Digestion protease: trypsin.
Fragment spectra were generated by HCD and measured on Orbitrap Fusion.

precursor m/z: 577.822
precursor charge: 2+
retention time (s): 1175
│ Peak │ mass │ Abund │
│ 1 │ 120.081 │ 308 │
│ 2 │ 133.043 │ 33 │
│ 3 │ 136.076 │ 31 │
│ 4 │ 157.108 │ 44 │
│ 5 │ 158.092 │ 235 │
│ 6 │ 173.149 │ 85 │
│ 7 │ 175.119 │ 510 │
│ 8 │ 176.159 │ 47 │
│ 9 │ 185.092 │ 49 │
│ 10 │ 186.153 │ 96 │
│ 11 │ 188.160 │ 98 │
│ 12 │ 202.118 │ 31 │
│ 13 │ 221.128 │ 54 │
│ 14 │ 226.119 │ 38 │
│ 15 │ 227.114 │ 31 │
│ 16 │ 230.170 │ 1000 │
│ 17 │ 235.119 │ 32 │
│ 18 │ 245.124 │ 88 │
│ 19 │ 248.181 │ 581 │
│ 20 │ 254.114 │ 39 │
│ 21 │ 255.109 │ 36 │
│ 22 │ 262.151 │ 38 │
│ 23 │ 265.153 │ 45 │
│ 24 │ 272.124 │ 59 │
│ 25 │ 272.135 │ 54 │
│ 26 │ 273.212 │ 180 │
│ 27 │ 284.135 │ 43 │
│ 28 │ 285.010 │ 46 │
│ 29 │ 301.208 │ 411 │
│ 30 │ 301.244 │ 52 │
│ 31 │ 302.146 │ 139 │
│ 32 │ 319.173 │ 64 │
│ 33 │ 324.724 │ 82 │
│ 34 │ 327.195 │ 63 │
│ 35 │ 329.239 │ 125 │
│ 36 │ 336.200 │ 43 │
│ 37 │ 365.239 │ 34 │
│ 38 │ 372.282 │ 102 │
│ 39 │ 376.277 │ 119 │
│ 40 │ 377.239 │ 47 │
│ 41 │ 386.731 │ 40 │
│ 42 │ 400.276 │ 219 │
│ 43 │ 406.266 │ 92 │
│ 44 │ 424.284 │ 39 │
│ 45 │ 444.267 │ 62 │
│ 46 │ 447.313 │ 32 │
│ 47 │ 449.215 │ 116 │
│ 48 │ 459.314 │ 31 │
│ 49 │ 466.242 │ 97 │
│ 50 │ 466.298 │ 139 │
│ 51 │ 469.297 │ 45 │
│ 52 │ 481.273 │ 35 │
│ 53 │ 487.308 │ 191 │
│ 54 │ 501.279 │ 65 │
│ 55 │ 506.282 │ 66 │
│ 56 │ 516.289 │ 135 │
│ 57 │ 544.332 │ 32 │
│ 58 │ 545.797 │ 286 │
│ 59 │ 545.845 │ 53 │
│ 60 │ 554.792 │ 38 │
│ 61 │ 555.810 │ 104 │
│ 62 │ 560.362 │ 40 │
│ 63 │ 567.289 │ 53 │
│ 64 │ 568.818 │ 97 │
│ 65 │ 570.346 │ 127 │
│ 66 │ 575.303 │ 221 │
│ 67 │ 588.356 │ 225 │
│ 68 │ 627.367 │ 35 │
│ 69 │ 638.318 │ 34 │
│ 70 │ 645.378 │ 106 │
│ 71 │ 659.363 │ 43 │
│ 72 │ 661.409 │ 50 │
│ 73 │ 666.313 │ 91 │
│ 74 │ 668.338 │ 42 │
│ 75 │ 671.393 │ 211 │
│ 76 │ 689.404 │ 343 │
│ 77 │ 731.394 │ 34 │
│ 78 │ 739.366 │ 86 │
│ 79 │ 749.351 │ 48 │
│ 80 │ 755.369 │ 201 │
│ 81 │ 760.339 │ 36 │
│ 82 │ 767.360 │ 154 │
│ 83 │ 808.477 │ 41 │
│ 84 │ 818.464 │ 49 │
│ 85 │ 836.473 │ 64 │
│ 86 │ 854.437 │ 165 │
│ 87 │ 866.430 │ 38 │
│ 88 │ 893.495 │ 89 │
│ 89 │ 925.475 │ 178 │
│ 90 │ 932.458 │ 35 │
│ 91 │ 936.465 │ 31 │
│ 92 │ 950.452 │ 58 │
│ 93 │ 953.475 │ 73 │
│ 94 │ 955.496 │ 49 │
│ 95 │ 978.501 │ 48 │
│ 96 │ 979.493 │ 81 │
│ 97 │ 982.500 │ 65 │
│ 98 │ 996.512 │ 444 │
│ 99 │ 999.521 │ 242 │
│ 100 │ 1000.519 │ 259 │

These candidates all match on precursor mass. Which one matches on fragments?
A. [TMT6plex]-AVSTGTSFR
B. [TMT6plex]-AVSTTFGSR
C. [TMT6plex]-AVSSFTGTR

Answer: B

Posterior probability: 99%
Assignments:
cleaved tag	230.170
y1	175.119
b1	301.208
b5	689.404
imm. F	120.081
y1-NH3	158.092
b4	588.356
b2	400.276
b5-H2O	671.393
y7	755.369
b3	487.308
a1	273.212
y8	854.437
y3-NH3	302.146
b4-H2O	570.346
y4-NH3	449.215
a2	372.282
precursor-H2O^2+	568.818
y4	466.242
b7	893.495
y2-NH3	245.124
y3	319.173
b6	836.473
y5	567.289
a5	661.409
b6-H2O	818.464
b3-H2O	469.297
y1-H2O	157.108
y6	668.338
a6	808.477
a4	560.362
y2	262.151
a3	459.314